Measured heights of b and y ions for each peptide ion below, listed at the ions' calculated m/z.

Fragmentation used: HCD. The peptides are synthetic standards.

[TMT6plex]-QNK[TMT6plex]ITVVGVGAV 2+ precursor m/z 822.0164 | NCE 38
(118.086, 40) <y1>
(189.123, 30) <y2>
(246.145, 30) <y3>
(358.229, 60) <b1>
(402.235, 10) <y5>
(501.303, 20) <y6>
(571.869, 689) <b6++>
(621.403, 529) <b7++>
(649.913, 999) <b8++>
(699.448, 230) <b9++>
(727.958, 330) <b10++>
(763.477, 90) <b11++>
(829.530, 40) <b3>
(942.614, 40) <b4>
(1043.661, 60) <b5>
(1142.730, 60) <b6>
(1241.798, 40) <b7>
(1298.820, 30) <b8>

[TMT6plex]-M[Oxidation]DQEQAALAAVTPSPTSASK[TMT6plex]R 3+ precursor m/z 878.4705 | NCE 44
(175.119, 545) <y1>
(377.206, 182) <b1>
(488.293, 221) <y7++>
(492.233, 415) <b2>
(531.809, 130) <y8++>
(580.335, 298) <y9++>
(620.291, 675) <b3>
(690.446, 78) <y4>
(749.334, 830) <b4>
(777.478, 143) <y5>
(877.392, 519) <b5>
(948.429, 350) <b6>
(975.578, 363) <y7>
(1019.467, 661) <b7>
(1062.610, 246) <y8>
(1132.551, 104) <b8>
(1159.663, 999) <y9>
(1260.711, 272) <y10>
(1359.779, 104) <y11>
(1430.816, 130) <y12>
(1501.854, 130) <y13>

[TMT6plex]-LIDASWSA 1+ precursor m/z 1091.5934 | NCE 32
(343.254, 500) <b1>
(363.166, 10) <y3>
(456.338, 290) <b2>
(571.365, 999) <b3>
(642.402, 380) <b4>
(729.434, 500) <b5>
(915.514, 130) <b6>
(1002.546, 100) <b7>

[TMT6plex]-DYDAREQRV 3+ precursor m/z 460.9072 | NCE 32
(345.197, 60) <b1>
(379.717, 999) <y6++>
(402.246, 50) <y3>
(425.716, 20) <b5++>
(490.238, 30) <b6++>
(508.260, 40) <b2>
(518.762, 40) <y8++>
(531.289, 40) <y4>
(554.267, 20) <b7++>
(623.287, 599) <b3>

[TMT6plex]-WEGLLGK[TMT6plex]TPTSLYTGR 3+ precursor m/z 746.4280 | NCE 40
(175.119, 999) <y1>
(232.140, 146) <y2>
(333.188, 125) <y3>
(399.211, 166) <y7++>
(416.250, 395) <b1>
(496.251, 166) <y4>
(545.292, 437) <b2>
(602.314, 395) <b3>
(609.336, 125) <y5>
(621.884, 437) <b7++>
(672.408, 416) <b8++>
(676.890, 125) <y10++>
(696.367, 146) <y6>
(705.401, 229) <y11++>
(715.398, 562) <b4>
(761.943, 166) <y12++>
(771.458, 125) <b10++>
(797.415, 83) <y7>
(814.974, 250) <b11++>
(818.485, 83) <y13++>
(828.482, 270) <b5>
(846.996, 250) <y14++>
(871.516, 125) <b12++>
(894.468, 791) <y8>
(911.517, 270) <y15++>
(995.516, 270) <y9>
(1003.572, 62) <b14++>
(1032.083, 166) <b15++>
(1409.795, 146) <y11>
(1522.879, 62) <y12>

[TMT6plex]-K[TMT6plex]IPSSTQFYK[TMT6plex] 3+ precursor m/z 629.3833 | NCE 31
(270.173, 40) <y2++>
(294.218, 240) <b1++>
(343.707, 20) <y3++>
(350.760, 719) <b2++>
(376.276, 370) <y1>
(399.286, 30) <b3++>
(407.737, 20) <y4++>
(442.802, 230) <b4++>
(486.318, 260) <b5++>
(536.842, 380) <b6++>
(539.339, 609) <y2>
(587.428, 110) <b1>
(593.819, 160) <y8++>
(600.871, 999) <b7++>
(674.405, 549) <b8++>
(686.407, 649) <y3>
(700.512, 190) <b2>
(755.937, 160) <b9++>
(814.466, 250) <y4>
(884.597, 40) <b4>
(915.514, 130) <y5>
(971.629, 60) <b5>
(1002.546, 100) <y6>
(1072.677, 50) <b6>
(1089.578, 70) <y7>
(1186.631, 420) <y8>
(1200.735, 50) <b7>
(1299.715, 40) <y9>
(1347.804, 20) <b8>
(1510.867, 10) <b9>

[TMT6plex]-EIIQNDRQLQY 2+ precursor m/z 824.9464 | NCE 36
(182.081, 50) <y1>
(310.140, 40) <y2>
(359.213, 999) <b1>
(472.297, 729) <b2>
(549.809, 210) <b7++>
(585.381, 639) <b3>
(613.838, 100) <b8++>
(670.380, 140) <b9++>
(707.383, 719) <y5>
(713.440, 360) <b4>
(734.409, 200) <b10++>
(822.410, 120) <y6>
(827.482, 190) <b5>
(936.453, 160) <y7>
(942.509, 460) <b6>
(1064.512, 300) <y8>
(1098.610, 80) <b7>
(1177.596, 370) <y9>
(1290.680, 430) <y10>

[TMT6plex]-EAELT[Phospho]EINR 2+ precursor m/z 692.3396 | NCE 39
(175.119, 999) <y1>
(289.162, 190) <y2>
(359.213, 609) <b1>
(402.246, 629) <y3>
(430.250, 280) <b2>
(531.289, 340) <y4>
(559.292, 759) <b3>
(672.377, 240) <b4>

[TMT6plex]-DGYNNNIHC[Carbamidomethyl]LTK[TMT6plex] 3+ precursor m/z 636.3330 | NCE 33
(376.276, 240) <y1>
(402.219, 100) <b2>
(444.252, 569) <y5++>
(477.323, 579) <y2>
(565.282, 210) <b3>
(579.281, 420) <b8++>
(590.407, 549) <y3>
(659.296, 190) <b9++>
(679.325, 210) <b4>
(715.838, 110) <b10++>
(750.438, 999) <y4>
(793.368, 240) <b5>
(887.497, 619) <y5>
(907.411, 889) <b6>
(1020.495, 689) <b7>

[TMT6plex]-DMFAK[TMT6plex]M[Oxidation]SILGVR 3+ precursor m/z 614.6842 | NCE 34
(175.119, 999) <y1>
(345.197, 416) <b1>
(444.293, 83) <y4>
(476.238, 166) <b2>
(526.304, 250) <b5++>
(557.377, 250) <y5>
(599.822, 83) <b6++>
(623.306, 166) <b3>
(643.338, 166) <b7++>
(644.409, 83) <y6>
(699.880, 166) <b8++>
(749.428, 83) <y11++>
(784.933, 166) <b10++>
(834.467, 166) <b11++>

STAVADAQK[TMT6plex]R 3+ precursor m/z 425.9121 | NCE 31
(175.119, 90) <y1>
(189.087, 100) <b2>
(260.124, 20) <b3>
(266.692, 20) <y2++>
(330.721, 10) <y3++>
(366.240, 400) <y4++>
(423.753, 100) <y5++>
(459.272, 519) <y6++>
(508.806, 539) <y7++>
(544.325, 999) <y8++>
(551.309, 10) <b9++>
(594.849, 60) <y9++>
(731.473, 10) <y4>
(846.500, 10) <y5>
(917.537, 40) <y6>

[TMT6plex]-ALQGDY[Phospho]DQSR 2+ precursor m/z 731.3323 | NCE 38
(175.119, 440) <y1>
(262.151, 190) <y2>
(301.207, 719) <b1>
(390.210, 999) <y3>
(414.291, 519) <b2>
(505.237, 30) <y4>
(542.350, 430) <b3>
(599.371, 100) <b4>
(714.398, 579) <b5>
(748.266, 380) <y5>
(863.293, 40) <y6>
(920.315, 230) <y7>
(957.428, 100) <b6>
(1072.455, 320) <b7>
(1161.457, 140) <y9>
(1200.514, 60) <b8>
(1287.546, 80) <b9>